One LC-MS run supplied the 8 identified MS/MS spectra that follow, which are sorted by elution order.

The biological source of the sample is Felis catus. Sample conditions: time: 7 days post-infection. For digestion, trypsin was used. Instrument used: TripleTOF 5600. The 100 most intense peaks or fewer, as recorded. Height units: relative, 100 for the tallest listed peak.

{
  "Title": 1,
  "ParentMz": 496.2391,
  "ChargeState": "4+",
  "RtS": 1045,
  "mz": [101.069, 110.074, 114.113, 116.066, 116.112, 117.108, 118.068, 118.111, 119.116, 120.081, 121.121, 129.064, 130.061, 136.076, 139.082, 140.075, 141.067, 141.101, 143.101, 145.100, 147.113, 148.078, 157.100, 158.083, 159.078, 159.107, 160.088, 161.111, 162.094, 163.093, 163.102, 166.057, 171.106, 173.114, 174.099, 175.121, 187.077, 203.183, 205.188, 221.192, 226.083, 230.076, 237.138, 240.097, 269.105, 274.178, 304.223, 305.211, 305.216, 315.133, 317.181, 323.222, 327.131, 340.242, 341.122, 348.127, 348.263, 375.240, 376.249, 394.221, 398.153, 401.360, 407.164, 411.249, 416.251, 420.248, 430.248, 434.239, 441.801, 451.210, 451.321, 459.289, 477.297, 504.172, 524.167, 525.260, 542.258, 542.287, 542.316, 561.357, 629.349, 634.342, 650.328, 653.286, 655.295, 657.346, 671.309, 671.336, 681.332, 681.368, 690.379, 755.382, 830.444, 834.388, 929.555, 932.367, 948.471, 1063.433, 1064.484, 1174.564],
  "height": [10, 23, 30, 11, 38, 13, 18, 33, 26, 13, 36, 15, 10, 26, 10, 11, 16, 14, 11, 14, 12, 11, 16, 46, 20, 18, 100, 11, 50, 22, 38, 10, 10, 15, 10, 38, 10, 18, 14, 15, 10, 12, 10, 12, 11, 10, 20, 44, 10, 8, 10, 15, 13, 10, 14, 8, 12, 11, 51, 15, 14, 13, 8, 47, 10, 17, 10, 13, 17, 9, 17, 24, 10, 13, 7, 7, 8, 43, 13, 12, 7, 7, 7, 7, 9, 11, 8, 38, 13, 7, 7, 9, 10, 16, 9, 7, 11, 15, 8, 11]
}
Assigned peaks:
| m/z | ion |
|---|---|
| 175.121 | y1 +R |
| 411.249 | y3 +HV |
| 542.287 | y4 +M |
| 671.336 | y5 +E |
| 834.388 | y6 +Y |
| 376.249 | b1 +(itraq8)-A |
| 477.297 | b2 +T |
| 394.221 | y3-NH3 |
| 525.260 | y4-NH3 |
| 459.289 | b2-H2O |
| 101.069 | Imm-Q |
| 110.074 | Imm-H |
| 136.076 | Imm-Y |
| 305.211 | whole tag |
| 114.113 | tag reporter |
| 116.112 | tag reporter |
| 117.108 | tag reporter |
| 118.111 | tag reporter |
| 119.116 | tag reporter |
| 121.121 | tag reporter |
Candidates, best first:
#1 (itraq8)-ATQGEQDNYEMHVR [99%]
Error: +0.3 ppm; Matched intensity: 33%; Backbone bonds with an ion: 7 of 13; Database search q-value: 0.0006; Order not shown by the fragments: Q3-N8, H12-V13

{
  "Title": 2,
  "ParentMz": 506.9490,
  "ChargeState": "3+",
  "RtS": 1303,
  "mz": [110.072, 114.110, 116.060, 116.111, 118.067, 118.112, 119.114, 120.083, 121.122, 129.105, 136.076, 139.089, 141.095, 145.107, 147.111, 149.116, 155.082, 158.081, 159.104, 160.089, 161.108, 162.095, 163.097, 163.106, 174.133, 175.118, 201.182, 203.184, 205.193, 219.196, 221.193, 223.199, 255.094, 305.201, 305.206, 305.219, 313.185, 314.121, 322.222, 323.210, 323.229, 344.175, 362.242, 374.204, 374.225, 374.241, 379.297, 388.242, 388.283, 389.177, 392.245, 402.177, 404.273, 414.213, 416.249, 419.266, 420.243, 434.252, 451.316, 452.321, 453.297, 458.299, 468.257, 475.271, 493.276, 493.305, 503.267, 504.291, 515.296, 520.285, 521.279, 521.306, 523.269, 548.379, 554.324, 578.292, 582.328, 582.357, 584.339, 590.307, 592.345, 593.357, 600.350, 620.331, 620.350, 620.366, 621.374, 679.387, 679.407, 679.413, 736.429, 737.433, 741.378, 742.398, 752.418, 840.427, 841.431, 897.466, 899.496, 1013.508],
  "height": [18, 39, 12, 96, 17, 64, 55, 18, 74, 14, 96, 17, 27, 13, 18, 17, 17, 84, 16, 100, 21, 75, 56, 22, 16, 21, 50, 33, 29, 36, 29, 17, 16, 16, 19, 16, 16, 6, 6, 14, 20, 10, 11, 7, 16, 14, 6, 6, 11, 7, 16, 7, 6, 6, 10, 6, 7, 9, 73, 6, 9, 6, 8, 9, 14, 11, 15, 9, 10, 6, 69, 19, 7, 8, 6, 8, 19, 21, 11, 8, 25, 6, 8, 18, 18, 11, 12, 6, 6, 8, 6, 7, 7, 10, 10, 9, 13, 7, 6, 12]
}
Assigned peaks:
| m/z | ion |
|---|---|
| 451.316 | y1 +K(itraq8) |
| 582.357 | y2 +M |
| 679.413 | y3 +P |
| 736.429 | y4 +G |
| 899.496 | y5 +Y |
| 392.245 | b1 +(itraq8)-S |
| 521.279 | b2 +E |
| 620.350 | b3 +V |
| 840.427 | b5 +YG |
| 503.267 | b2-H2O |
| 136.076 | Imm-Y |
| 114.110 | tag reporter |
| 116.111 | tag reporter |
| 118.112 | tag reporter |
| 119.114 | tag reporter |
| 121.122 | tag reporter |
| 452.321 | y1 iso1 |
Candidates, best first:
#1 (itraq8)-SEVYGPMK(itraq8) [99%]
Error: -8.0 ppm; Matched intensity: 33%; Backbone bonds with an ion: 7 of 7; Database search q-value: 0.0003; Order not shown by the fragments: none

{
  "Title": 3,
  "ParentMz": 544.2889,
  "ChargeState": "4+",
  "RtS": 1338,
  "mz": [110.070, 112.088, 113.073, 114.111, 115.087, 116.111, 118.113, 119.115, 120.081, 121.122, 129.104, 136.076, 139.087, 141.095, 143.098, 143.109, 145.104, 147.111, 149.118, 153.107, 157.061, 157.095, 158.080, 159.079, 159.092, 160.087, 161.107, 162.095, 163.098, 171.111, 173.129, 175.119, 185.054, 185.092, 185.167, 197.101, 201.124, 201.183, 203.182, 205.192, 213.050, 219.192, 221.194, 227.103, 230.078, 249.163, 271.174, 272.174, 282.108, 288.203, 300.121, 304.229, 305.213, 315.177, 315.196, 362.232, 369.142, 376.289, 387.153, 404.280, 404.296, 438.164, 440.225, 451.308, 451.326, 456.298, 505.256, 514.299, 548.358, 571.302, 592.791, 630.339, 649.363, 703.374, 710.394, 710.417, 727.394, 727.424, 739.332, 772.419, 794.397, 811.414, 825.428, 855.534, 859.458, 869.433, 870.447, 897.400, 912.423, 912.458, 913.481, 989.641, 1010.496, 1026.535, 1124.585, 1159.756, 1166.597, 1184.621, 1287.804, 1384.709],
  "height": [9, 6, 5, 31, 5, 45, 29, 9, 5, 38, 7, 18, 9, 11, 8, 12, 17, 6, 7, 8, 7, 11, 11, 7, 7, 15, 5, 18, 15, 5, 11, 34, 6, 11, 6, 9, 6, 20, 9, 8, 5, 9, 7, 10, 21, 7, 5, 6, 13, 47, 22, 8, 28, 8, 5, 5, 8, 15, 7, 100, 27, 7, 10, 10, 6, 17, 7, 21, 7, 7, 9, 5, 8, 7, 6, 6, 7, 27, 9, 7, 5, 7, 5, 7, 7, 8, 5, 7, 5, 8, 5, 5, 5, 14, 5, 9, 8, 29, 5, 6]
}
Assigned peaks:
| m/z | ion |
|---|---|
| 175.119 | y1 +R |
| 288.203 | y2 +L |
| 514.299 | y4 +PE |
| 727.424 | y6 +GR |
| 1026.535 | y9 +PSD |
| 1184.621 | y11 +GT |
| 1384.709 | y13 +SL |
| 404.280 | b1 +(itraq8)-V |
| 271.174 | y2-NH3 |
| 710.394 | y6-NH3 |
| 825.428 | y7-NH3 |
| 912.458 | y8-NH3 |
| 505.256 | y9-NH3++ |
| 1166.597 | y11-H2O |
| 772.419 | b5-H2O |
| 859.458 | b6-H2O |
| 870.447 | b15-H2O++ |
| 376.289 | a1 |
| 282.108 | internal-PSD-H2O |
| 300.121 | internal-PSD |
| 387.153 | internal-PSDS |
| 440.225 | internal-GRPE |
| 112.088 | Imm-R-NH3 |
| 305.213 | whole tag |
| 114.111 | tag reporter |
| 116.111 | tag reporter |
| 118.113 | tag reporter |
| 119.115 | tag reporter |
| 121.122 | tag reporter |
Candidates, best first:
#1 (itraq8)-VPSDSSLGTPSDGRPELR [99%]
Error: -0.8 ppm; Matched intensity: 49%; Backbone bonds with an ion: 8 of 17; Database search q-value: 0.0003; Order not shown by the fragments: P2-S5, S6-L7, G8-T9, P10-D12, G13-R14, P15-E16

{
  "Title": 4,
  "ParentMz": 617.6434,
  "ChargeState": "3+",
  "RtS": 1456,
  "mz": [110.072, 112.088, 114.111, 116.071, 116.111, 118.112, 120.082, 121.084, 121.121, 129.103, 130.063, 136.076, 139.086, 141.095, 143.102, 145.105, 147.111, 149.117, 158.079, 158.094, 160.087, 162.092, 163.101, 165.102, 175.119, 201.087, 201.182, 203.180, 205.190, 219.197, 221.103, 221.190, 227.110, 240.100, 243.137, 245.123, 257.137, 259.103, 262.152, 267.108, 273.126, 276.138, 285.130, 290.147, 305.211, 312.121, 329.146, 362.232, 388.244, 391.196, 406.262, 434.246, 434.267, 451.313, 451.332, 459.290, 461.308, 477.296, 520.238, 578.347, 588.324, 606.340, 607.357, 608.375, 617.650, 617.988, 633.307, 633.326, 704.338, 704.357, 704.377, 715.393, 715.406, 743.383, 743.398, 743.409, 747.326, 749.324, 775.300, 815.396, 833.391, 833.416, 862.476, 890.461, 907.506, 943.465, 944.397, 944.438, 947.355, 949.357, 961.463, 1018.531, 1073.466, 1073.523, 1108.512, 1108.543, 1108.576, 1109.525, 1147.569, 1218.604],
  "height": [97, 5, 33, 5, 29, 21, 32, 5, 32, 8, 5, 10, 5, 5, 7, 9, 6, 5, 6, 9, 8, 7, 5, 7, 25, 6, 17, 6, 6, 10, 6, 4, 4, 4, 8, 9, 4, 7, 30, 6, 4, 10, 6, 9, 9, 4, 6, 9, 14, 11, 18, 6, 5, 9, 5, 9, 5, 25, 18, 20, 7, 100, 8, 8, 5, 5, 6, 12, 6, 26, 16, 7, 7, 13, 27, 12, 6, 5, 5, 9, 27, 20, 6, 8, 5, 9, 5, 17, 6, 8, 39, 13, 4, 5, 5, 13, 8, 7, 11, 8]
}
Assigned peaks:
| m/z | ion |
|---|---|
| 175.119 | y1 +R |
| 262.152 | y2 +S |
| 391.196 | y3 +E |
| 520.238 | y4 +E |
| 633.326 | y5 +I |
| 704.357 | y6 +A |
| 833.391 | y7 +E |
| 961.463 | y8 +Q |
| 1108.512 | y9 +F |
| 406.262 | b1 +(itraq8)-T |
| 477.296 | b2 +A |
| 606.340 | b3 +E |
| 743.398 | b4 +H |
| 890.461 | b5 +F |
| 1018.531 | b6 +Q |
| 1147.569 | b7 +E |
| 1218.604 | b8 +A |
| 158.094 | y1-NH3 |
| 245.123 | y2-NH3 |
| 815.396 | y7-H2O |
| 943.465 | y8-H2O |
| 944.438 | y8-NH3 |
| 459.290 | b2-H2O |
| 588.324 | b3-H2O |
| 578.347 | a3 |
| 715.406 | a4 |
| 862.476 | a5 |
| 201.087 | internal-AE |
| 267.108 | internal-EH |
| 329.146 | internal-QEA |
| 110.072 | Imm-H |
| 112.088 | Imm-R-NH3 |
| 305.211 | whole tag |
| 114.111 | tag reporter |
| 116.111 | tag reporter |
| 118.112 | tag reporter |
| 121.121 | tag reporter |
Candidates, best first:
#1 (itraq8)-TAEHFQEAIEESR [99%]
Error: -1.6 ppm; Matched intensity: 61%; Backbone bonds with an ion: 12 of 12; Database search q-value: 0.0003; Order not shown by the fragments: none

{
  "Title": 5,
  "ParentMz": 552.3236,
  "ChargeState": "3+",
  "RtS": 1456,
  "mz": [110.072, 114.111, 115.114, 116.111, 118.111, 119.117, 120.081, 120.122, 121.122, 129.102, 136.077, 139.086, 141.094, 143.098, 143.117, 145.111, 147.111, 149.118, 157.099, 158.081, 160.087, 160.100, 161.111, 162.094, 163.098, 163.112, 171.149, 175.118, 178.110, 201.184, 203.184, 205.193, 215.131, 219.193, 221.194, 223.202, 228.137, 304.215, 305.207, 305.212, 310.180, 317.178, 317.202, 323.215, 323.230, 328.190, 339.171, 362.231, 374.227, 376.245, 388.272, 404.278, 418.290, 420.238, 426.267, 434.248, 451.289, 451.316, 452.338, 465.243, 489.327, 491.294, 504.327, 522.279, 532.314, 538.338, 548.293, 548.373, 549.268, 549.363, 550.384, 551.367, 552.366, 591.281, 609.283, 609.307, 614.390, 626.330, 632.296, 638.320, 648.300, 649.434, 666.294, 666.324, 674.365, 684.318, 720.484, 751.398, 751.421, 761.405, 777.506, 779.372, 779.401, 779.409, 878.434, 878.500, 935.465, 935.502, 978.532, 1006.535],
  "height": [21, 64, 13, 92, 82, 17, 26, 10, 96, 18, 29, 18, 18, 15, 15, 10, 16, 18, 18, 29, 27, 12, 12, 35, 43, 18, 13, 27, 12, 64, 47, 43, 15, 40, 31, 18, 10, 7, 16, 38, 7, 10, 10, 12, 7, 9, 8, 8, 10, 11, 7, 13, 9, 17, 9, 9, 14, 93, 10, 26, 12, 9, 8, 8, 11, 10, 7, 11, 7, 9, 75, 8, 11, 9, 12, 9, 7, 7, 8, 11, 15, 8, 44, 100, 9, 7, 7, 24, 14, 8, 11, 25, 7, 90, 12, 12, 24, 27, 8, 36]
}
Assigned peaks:
| m/z | ion |
|---|---|
| 451.316 | y1 +K(itraq8) |
| 550.384 | y2 +V |
| 720.484 | y4 +AV |
| 777.506 | y5 +G |
| 465.243 | b1 +(itraq8)-C(cam) |
| 609.307 | b3 +GS |
| 666.324 | b4 +G |
| 779.401 | b5 +I |
| 935.502 | b7 +VG |
| 1006.535 | b8 +A |
| 591.281 | b3-H2O |
| 648.300 | b4-H2O |
| 761.405 | b5-H2O |
| 638.320 | a4 |
| 978.532 | a8 |
| 305.212 | whole tag |
| 114.111 | tag reporter |
| 115.114 | tag reporter |
| 116.111 | tag reporter |
| 118.111 | tag reporter |
| 119.117 | tag reporter |
| 120.122 | tag reporter |
| 121.122 | tag reporter |
Candidates, best first:
#1 (itraq8)-C(cam)GSGIVGAVVK(itraq8) [90%]
Error: -12.5 ppm; Matched intensity: 39%; Backbone bonds with an ion: 9 of 10; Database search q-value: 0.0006; Order not shown by the fragments: G2-S3

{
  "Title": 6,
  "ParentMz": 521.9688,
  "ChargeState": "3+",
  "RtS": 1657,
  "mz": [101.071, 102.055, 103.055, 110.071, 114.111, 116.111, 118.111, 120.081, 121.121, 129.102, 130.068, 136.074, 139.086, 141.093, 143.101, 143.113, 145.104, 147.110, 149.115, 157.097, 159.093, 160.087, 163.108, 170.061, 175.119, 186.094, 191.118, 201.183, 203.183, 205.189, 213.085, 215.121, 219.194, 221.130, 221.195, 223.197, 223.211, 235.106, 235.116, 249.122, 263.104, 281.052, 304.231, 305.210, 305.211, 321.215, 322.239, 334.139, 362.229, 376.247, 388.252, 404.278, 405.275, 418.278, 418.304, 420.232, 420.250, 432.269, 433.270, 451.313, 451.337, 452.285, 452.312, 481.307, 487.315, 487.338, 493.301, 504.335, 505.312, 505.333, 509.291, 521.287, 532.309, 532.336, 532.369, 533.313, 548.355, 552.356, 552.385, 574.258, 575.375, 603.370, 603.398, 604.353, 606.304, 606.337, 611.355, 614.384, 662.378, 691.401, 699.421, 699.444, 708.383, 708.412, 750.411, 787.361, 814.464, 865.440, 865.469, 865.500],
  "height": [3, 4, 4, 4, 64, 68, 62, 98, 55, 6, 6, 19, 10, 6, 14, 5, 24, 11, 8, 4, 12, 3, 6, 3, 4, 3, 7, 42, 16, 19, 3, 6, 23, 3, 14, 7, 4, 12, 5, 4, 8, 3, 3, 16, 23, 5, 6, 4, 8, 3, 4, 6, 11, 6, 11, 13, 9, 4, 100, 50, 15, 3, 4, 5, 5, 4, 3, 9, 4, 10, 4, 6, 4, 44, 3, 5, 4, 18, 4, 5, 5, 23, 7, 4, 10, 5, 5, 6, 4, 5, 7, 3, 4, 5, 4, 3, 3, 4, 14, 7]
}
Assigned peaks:
| m/z | ion |
|---|---|
| 451.313 | y1 +K(itraq8) |
| 552.356 | y2 +T |
| 699.444 | y3 +F |
| 814.464 | y4 +D |
| 433.270 | b1 +(itraq8)-Q |
| 532.336 | b2 +V |
| 603.370 | b3 +A |
| 865.469 | b5 +FD |
| 405.275 | a1 |
| 504.335 | a2 |
| 575.375 | a3 |
| 334.139 | internal-AFD |
| 101.071 | Imm-Q |
| 305.211 | whole tag |
| 114.111 | tag reporter |
| 116.111 | tag reporter |
| 118.111 | tag reporter |
| 121.121 | tag reporter |
Candidates, best first:
#1 (itraq8)-QVAFDFTK(itraq8) [99%]
Error: -4.6 ppm; Matched intensity: 45%; Backbone bonds with an ion: 7 of 7; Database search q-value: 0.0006; Order not shown by the fragments: none

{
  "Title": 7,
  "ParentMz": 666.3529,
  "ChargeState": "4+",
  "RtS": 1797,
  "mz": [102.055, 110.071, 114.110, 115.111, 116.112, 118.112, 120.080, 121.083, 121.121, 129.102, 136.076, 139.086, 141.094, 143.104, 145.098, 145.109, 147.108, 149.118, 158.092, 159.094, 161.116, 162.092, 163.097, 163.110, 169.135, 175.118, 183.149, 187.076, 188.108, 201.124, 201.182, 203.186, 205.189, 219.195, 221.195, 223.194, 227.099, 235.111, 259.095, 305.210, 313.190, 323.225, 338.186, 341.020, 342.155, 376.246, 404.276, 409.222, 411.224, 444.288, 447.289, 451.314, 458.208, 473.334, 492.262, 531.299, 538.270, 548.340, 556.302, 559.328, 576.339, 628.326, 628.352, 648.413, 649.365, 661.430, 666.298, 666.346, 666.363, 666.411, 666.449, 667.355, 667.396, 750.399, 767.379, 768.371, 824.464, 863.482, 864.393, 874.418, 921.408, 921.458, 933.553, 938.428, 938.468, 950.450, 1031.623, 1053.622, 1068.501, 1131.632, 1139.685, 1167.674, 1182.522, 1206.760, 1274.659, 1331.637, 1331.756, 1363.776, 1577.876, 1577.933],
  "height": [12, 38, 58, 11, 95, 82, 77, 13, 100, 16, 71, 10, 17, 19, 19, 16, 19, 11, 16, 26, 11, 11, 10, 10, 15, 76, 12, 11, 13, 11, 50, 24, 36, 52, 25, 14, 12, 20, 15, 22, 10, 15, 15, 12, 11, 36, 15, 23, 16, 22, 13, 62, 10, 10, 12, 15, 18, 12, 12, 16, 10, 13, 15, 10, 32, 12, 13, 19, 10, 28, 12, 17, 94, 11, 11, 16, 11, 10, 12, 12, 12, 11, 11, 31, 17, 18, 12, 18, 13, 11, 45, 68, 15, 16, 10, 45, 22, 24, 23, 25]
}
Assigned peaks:
| m/z | ion |
|---|---|
| 175.118 | y1 +R |
| 338.186 | y2 +Y |
| 409.222 | y3 +A |
| 538.270 | y4 +E |
| 767.379 | y6 +TQ |
| 938.428 | y8 +GN |
| 376.246 | b1 +(itraq8)-A |
| 447.289 | b2 +A |
| 576.339 | b3 +E |
| 1167.674 | b9 |
| 1363.776 | b11 +PV |
| 1577.876 | b13 +VD |
| 158.092 | y1-NH3 |
| 864.393 | y7-NH3 |
| 921.408 | y8-NH3 |
| 1182.522 | y10-H2O |
| 548.340 | a3 |
| 1139.685 | a9 |
| 411.224 | internal-PVVD |
| 102.055 | Imm-E |
| 136.076 | Imm-Y |
| 305.210 | whole tag |
| 114.110 | tag reporter |
| 115.111 | tag reporter |
| 116.112 | tag reporter |
| 118.112 | tag reporter |
| 121.121 | tag reporter |
Candidates, best first:
#1 (itraq8)-AAEGARPPLPVVDFGNTQEAYR [99%]
Error: +0.3 ppm; Matched intensity: 40%; Backbone bonds with an ion: 12 of 21; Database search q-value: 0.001; Order not shown by the fragments: G4-L9, P10-V11, V12-D13, G15-N16, T17-Q18

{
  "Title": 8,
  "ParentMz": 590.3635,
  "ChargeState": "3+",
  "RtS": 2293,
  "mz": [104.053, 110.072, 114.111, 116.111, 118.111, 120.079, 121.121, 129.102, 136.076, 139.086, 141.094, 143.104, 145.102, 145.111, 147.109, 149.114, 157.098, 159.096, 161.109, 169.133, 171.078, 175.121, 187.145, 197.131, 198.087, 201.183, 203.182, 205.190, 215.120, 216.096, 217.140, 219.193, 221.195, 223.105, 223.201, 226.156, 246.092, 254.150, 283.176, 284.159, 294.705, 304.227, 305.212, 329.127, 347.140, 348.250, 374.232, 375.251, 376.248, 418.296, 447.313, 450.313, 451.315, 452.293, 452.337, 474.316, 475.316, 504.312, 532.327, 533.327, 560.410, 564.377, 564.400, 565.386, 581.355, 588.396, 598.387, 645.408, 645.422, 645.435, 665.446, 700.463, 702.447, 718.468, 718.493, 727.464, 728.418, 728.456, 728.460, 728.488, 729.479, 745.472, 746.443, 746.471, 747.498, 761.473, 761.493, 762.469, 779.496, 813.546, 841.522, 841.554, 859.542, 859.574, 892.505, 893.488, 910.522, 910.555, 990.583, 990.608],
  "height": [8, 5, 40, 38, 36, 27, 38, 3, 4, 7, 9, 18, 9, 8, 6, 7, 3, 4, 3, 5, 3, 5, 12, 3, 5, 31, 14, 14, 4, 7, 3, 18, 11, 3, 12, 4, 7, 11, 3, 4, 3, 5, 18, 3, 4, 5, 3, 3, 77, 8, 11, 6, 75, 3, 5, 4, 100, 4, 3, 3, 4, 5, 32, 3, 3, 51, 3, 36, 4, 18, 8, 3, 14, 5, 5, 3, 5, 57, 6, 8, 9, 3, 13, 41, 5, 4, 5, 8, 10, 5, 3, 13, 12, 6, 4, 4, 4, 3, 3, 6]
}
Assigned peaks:
| m/z | ion |
|---|---|
| 451.315 | y1 +K(itraq8) |
| 564.400 | y2 +I |
| 665.446 | y3 +T |
| 779.496 | y4 +N |
| 910.522 | y5 +M |
| 376.248 | b1 +(itraq8)-A |
| 475.316 | b2 +V |
| 588.396 | b3 +L |
| 645.422 | b4 +G |
| 746.471 | b5 +T |
| 859.542 | b6 +I |
| 990.608 | b7 +M |
| 761.473 | y4-H2O |
| 762.469 | y4-NH3 |
| 892.505 | y5-H2O |
| 893.488 | y5-NH3 |
| 728.460 | b5-H2O |
| 841.554 | b6-H2O |
| 348.250 | a1 |
| 447.313 | a2 |
| 560.410 | a3 |
| 718.468 | a5 |
| 198.087 | internal-NT-H2O |
| 216.096 | internal-NT |
| 246.092 | internal-MN |
| 104.053 | Imm-M |
| 305.212 | whole tag |
| 114.111 | tag reporter |
| 116.111 | tag reporter |
| 118.111 | tag reporter |
| 121.121 | tag reporter |
Candidates, best first:
#1 (itraq8)-AVLGTIMNTIK(itraq8) [99%]
Error: -3.1 ppm; Matched intensity: 55%; Backbone bonds with an ion: 10 of 10; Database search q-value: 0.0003; Order not shown by the fragments: none